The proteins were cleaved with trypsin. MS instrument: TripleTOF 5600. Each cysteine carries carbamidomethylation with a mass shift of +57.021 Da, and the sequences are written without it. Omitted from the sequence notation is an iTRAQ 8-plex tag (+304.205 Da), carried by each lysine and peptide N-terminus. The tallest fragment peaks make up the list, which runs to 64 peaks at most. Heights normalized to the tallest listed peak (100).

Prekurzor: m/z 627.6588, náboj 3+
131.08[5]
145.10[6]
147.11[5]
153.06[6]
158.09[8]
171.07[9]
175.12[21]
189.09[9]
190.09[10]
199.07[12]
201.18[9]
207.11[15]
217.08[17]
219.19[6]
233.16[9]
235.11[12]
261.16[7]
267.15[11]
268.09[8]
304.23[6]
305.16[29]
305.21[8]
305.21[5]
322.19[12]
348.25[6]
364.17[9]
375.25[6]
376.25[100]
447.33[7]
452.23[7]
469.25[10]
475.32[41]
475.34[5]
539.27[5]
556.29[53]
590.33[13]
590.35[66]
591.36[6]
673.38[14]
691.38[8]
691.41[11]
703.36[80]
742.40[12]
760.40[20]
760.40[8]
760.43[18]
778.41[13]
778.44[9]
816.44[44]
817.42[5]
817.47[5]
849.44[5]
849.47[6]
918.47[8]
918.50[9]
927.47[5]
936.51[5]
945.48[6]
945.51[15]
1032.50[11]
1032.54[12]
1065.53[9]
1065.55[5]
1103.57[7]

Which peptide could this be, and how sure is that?
- AVDTSASELFSFFR [firm]

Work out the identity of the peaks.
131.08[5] none
145.10[6] none
147.11[5] none
153.06[6] none
158.09[8] y1-NH3+
171.07[9] none
175.12[21] y1+
189.09[9] int. TS
190.09[10] none
199.07[12] int. DT-H2O
201.18[9] none
207.11[15] int. FS-CO
217.08[17] int. DT
219.19[6] none
233.16[9] int. LF-CO
235.11[12] int. FS
261.16[7] int. LF
267.15[11] none
268.09[8] none
304.23[6] none
305.16[29] y2-NH3+
305.21[8] none
305.21[5] none
322.19[12] y2+
348.25[6] a1+
364.17[9] none
375.25[6] none
376.25[100] b1+
447.33[7] a2+
452.23[7] y3-NH3+
469.25[10] y3+
475.32[41] b2+
475.34[5] none
539.27[5] y4-NH3+
556.29[53] y4+
590.33[13] none
590.35[66] b3+
591.36[6] none
673.38[14] b4-H2O+
691.38[8] none
691.41[11] none
703.36[80] y5+
742.40[12] none
760.40[20] none
760.40[8] b5-H2O+
760.43[18] none
778.41[13] none
778.44[9] b5+
816.44[44] y6+
817.42[5] none
817.47[5] none
849.44[5] none
849.47[6] b6+
918.47[8] b7-H2O+
918.50[9] none
927.47[5] y7-H2O+
936.51[5] b7+
945.48[6] y7+
945.51[15] none
1032.50[11] y8+
1032.54[12] none
1065.53[9] b8+
1065.55[5] none
1103.57[7] y9+

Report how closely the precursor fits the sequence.
The calculated value is m/z 627.6614, and the resulting error is -4.1 ppm.

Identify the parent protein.
Pyruvate dehydrogenase E1 component subunit alpha (Ahy_B05g078082, A0A444Z6A6), residues 56 to 69; the same sequence is also encoded elsewhere (other genes: 1).

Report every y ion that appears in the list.
y1, y2, y3, y4, y5, y6, y7, y8 and y9.